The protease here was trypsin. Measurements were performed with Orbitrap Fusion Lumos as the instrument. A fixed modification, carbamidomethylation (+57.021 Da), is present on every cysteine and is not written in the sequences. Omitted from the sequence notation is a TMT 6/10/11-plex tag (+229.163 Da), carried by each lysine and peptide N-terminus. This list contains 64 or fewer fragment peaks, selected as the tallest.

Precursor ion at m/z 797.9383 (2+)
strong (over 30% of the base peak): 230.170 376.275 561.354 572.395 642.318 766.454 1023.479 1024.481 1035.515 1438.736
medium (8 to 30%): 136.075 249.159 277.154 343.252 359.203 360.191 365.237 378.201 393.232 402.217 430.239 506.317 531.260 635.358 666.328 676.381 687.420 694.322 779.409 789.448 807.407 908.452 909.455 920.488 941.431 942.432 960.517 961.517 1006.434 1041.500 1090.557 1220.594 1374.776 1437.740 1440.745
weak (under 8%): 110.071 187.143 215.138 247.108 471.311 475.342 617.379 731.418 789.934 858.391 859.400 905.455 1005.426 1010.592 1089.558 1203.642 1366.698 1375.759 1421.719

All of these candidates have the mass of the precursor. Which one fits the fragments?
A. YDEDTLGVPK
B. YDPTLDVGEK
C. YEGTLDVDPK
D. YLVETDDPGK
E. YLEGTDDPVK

YLEGTDDPVK, candidate E. Matches among the b and y ions: 4 for A, 3 for B, 4 for C, 4 for D and 11 for E.

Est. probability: 99%
Ion assignments: 136.075 = imm. Y, 230.170 = whole tag, 365.237 = a1+, 376.275 = y1+, 393.232 = b1+, 475.342 = y2+, 506.317 = b2+, 572.395 = y3+, 635.358 = b3+, 687.420 = y4+, 908.452 = b6+, 960.517 = y7+, 961.517 = y7+ isotope, 1023.479 = b7+, 1089.558 = y8+